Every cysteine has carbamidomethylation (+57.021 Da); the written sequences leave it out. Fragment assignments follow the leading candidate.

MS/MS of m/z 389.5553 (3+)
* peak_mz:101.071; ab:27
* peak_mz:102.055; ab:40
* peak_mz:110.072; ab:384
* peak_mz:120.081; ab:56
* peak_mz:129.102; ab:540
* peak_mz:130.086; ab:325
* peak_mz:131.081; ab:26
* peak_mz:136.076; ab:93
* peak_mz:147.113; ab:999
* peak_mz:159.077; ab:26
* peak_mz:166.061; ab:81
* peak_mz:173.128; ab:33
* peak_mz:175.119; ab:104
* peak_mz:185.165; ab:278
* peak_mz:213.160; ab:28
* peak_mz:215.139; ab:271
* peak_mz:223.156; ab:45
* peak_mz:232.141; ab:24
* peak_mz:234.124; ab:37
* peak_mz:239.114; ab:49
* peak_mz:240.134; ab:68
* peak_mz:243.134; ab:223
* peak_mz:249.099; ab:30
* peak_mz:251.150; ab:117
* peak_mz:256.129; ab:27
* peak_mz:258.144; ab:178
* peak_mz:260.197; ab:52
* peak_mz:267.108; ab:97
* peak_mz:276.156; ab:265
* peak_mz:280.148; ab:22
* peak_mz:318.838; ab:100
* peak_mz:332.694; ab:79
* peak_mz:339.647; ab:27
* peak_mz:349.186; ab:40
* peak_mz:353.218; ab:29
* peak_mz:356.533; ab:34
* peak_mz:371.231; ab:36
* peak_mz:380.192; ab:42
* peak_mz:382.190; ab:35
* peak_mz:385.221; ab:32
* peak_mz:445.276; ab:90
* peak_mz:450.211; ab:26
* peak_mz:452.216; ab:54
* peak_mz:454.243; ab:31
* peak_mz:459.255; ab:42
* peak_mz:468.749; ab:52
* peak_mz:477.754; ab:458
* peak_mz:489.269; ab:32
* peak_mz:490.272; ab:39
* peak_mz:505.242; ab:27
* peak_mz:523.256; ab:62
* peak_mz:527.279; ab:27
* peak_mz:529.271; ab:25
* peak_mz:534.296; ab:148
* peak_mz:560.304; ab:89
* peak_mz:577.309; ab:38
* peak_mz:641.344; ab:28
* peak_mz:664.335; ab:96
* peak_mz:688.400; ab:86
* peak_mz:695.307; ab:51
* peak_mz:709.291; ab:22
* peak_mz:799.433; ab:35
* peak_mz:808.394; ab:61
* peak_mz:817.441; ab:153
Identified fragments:
| m/z | ion |
|---|---|
| 147.11 | y1+ +K |
| 260.20 | y2+ +I |
| 445.28 | y4+ +GQ |
| 560.30 | y5+ +D |
| 688.40 | y6+ +K |
| 817.44 | y7+ +E |
| 477.75 | y8++ +H |
| 318.84 | y8+++ |
| 534.30 | y9++ +I |
| 356.53 | y9+++ |
| 213.16 | b2+ +VI |
| 240.13 | b4++ +HE |
| 129.10 | y1-H2O+ |
| 130.09 | y1-NH3+ |
| 371.23 | y3-NH3+ |
| 799.43 | y7-H2O+ |
| 468.75 | y8-H2O++ |
| 185.17 | a2+ |
| 223.16 | internal IH-CO |
| 239.11 | internal HE-CO |
| 249.10 | internal HE-H2O |
| 251.15 | internal IH |
| 258.14 | internal EK |
| 267.11 | internal HE |
| 380.19 | internal IHE |
| 101.07 | imm(Q) |
| 102.06 | imm(E) |
| 110.07 | imm(H) |
Peptide matches: {"VIHEKDGQIK": "confident"}
Mass error: -1.2 ppm
Backbone bonds with an ion: 8 of 9
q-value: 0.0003
From protein: Kinectin (Ktn1, Q61595)
Observed mass: 1165.644 Da

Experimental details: Source species: Mus musculus. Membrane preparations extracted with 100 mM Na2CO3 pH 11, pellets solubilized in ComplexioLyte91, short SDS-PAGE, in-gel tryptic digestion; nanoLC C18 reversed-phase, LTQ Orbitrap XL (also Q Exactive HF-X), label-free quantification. Protease used: trypsin.